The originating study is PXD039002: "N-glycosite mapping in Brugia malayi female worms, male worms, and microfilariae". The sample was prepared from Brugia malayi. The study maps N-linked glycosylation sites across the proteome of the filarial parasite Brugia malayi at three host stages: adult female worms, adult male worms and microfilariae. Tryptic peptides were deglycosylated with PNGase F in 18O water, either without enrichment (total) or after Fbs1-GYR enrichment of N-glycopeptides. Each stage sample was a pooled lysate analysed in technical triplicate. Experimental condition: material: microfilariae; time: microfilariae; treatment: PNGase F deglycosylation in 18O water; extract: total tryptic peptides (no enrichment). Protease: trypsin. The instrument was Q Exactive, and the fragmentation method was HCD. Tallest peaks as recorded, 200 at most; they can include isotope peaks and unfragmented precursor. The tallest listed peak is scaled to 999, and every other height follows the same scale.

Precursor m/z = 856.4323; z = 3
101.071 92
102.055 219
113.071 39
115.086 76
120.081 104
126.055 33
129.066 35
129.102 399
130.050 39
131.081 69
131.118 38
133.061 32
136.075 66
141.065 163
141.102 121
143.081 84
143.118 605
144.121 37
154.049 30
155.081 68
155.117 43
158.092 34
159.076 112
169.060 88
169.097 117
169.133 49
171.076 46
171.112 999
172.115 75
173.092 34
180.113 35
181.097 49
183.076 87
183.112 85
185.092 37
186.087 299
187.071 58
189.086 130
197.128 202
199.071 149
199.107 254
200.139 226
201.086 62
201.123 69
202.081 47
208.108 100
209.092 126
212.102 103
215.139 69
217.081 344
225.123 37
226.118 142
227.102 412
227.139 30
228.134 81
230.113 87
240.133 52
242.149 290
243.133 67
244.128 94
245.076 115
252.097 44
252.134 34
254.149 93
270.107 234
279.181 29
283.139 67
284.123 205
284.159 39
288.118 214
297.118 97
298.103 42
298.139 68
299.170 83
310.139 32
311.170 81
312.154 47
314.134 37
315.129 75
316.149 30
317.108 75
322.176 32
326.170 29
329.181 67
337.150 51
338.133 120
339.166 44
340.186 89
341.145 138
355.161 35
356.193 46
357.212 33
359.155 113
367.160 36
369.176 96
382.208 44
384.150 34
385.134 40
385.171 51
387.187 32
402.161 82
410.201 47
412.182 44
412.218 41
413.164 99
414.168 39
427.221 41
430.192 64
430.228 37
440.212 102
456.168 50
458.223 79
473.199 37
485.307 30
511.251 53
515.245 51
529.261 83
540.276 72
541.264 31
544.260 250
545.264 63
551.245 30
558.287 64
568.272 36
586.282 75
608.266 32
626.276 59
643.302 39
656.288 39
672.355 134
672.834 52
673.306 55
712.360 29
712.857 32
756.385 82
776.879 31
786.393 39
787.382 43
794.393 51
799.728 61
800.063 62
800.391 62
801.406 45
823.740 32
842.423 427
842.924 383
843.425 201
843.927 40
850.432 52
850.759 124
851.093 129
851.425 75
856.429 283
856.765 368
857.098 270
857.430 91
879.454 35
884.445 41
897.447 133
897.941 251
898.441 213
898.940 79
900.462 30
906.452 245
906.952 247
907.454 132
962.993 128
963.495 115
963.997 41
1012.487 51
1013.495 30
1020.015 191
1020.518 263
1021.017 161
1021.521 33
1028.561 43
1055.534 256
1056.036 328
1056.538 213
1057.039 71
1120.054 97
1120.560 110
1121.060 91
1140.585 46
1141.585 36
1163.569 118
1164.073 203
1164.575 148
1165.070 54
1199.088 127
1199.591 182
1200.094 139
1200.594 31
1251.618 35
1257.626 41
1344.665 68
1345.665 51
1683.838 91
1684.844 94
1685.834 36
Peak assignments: 544.260: y(5), 672.355: y(6) +K, 787.382: y(7) +D, 900.462: y(8) +L, 1028.561: y(9) +K, 1257.626: y(12) +GGD, 1344.665: y(13) +S, 672.834: y(13)(2+), 1683.838: y(16) +PEI, 842.423: y(16)(2+), 906.452: y(17)(2+) +Q, 962.993: y(18)(2+) +I, 1020.015: y(19)(2+) +N, 1055.534: y(20)(2+) +A, 1120.054: y(21)(2+) +E, 1163.569: y(22)(2+) +S, 1199.088: y(23)(2+) +A, 799.728: y(23)(3+), 171.112: b(2) +VA, 242.149: b(3) +A, 329.181: b(4) +S, 458.223: b(5) +E, 529.261: b(6) +A, 643.302: b(7) +N, 756.385: b(8) +I, 884.445: b(9) +Q, 243.133: y(2)-H2O, 897.447: y(17)-H2O(2+), 897.941: y(17)-NH3(2+), 311.170: b(4)-H2O, 440.212: b(5)-H2O, 511.251: b(6)-H2O, 626.276: b(7)-NH3, 143.118: a(2), 430.228: a(5), 850.432: prec-H2O(3+), 850.759: prec-NH3(3+), 856.429: prec(3+), 202.081: internal-SGG, 212.102: internal-AAS-H2O, 230.113: internal-AAS, 270.107: internal-ASE-H2O, 284.123: internal-PAD, 288.118: internal-ASE, 297.118: internal-EAN-H2O, 299.170: internal-ANI, 315.129: internal-EAN, 317.108: internal-SGGD, 322.176: internal-PEI-H2O, 337.150: internal-QPE-H2O, 340.186: internal-PEI, 355.161: internal-QPE, 356.193: internal-NIQ, 357.212: internal-DKL, 359.155: internal-AASE, 387.187: internal-EISG, 402.161: internal-SEAN, 412.218: internal-DKPA, 413.164: internal-PADE, 485.307: internal-KLDK, 541.264: internal-PEISGG, 101.071: Q immonium, 102.055: E immonium, 144.121: a(2) isotope, 172.115: b(2) isotope, 414.168: internal-PADE isotope, 545.264: y(5) isotope, 800.063: y(23)(3+) isotope, 800.391: y(23)(3+) 2nd isotope, 842.924: y(16)(2+) isotope, 843.425: y(16)(2+) 2nd isotope, 843.927: y(16)(2+) 3rd isotope, 851.093: prec-NH3(3+) isotope, 851.425: prec-NH3(3+) 2nd isotope, 856.765: prec(3+) isotope, 857.098: prec(3+) 2nd isotope, 857.430: prec(3+) 3rd isotope, 898.441: y(17)-NH3(2+) isotope, 898.940: y(17)-NH3(2+) 2nd isotope, 906.952: y(17)(2+) isotope, 907.454: y(17)(2+) 2nd isotope, 963.495: y(18)(2+) isotope, 963.997: y(18)(2+) 2nd isotope, 1020.518: y(19)(2+) isotope, 1021.017: y(19)(2+) 2nd isotope, 1021.521: y(19)(2+) 3rd isotope, 1056.036: y(20)(2+) isotope, 1056.538: y(20)(2+) 2nd isotope, 1057.039: y(20)(2+) 3rd isotope, 1120.560: y(21)(2+) isotope, 1121.060: y(21)(2+) 2nd isotope, 1164.073: y(22)(2+) isotope, 1164.575: y(22)(2+) 2nd isotope, 1165.070: y(22)(2+) 3rd isotope, 1199.591: y(23)(2+) isotope, 1200.094: y(23)(2+) 2nd isotope, 1200.594: y(23)(2+) 3rd isotope, 1345.665: y(13) isotope, 1684.844: y(16) isotope, 1685.834: y(16) 2nd isotope
Shortlist:
#1 VAASEANIQPEISGGDKLDKPADEL | good, 90%
Modifications: none; Chemical formula: C109H179N29O42; Monoisotopic mass: 2566.2762 Da; Intensity explained: 63%; Source protein: BMA-NOAH-1, isoform a (bma-noah-1, A0A0K0J6N4); Termini: one end was not made by the enzyme; Residues whose order the peaks leave open: V1-A2, P10-I12, G14-D16, P21-L25